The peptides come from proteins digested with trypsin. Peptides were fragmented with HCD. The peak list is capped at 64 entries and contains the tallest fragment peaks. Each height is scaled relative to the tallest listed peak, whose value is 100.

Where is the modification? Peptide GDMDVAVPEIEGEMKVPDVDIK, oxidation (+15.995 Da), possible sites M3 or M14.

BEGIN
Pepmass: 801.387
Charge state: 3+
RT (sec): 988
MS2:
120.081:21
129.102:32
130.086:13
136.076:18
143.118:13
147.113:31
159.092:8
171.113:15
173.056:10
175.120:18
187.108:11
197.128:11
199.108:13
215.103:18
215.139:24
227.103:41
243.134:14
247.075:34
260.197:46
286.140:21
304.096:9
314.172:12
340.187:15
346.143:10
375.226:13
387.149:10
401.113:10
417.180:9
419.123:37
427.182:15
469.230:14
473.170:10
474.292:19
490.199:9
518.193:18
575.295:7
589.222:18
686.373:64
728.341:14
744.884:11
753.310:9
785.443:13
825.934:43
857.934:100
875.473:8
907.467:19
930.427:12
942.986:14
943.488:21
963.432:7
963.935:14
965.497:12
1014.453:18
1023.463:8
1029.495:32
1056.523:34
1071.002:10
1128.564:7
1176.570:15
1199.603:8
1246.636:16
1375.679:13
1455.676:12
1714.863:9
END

Site assignment: M14 (GDMDVAVPEIEGEM[Oxidation]KVPDVDIK). Putting the modification on M14 matches b(4) at 419.123, y(15)²⁺ at 857.934 and y(16)²⁺ at 907.467; putting it on M3 does not.

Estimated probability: 0.99
Labelled peaks: {"y(1)-H2O": 129.102, "y(1)-NH3": 130.086, "int. VA-CO": 143.118, "y(1)": 147.113, "int. VA": 171.113, "b(2)": 173.056, "int. DV-CO": 187.108, "int. VP": 197.128, "int. PE-CO": 199.108, "int. DV": 215.103, "int. EI-CO": 215.139, "int. PE": 227.103, "int. EI": 243.134, "int. DM": 247.075, "y(2)": 260.197, "int. DVA": 286.140, "b(3)": 304.096, "int. PEI": 340.187, "int. MDV": 346.143, "y(3)": 375.226, "b(4)-H2O": 401.113, "int. MDVA": 417.180, "b(4)": 419.123, "int. PDVD": 427.182, "int. PEIE": 469.230, "y(4)": 474.292, "a(5)": 490.199, "b(5)": 518.193, "y(6)": 686.373, "y(13)²⁺": 744.884, "y(7)": 785.443, "y(15)-CH4SO²⁺": 825.934, "y(15)²⁺": 857.934, "y(16)-CH4SO²⁺": 875.473, "y(16)²⁺": 907.467, "y(17)²⁺": 942.986, "y(17)²⁺ isotope": 943.488, "y(11)": 1246.636, "y(12)": 1375.679, "y(15)": 1714.863}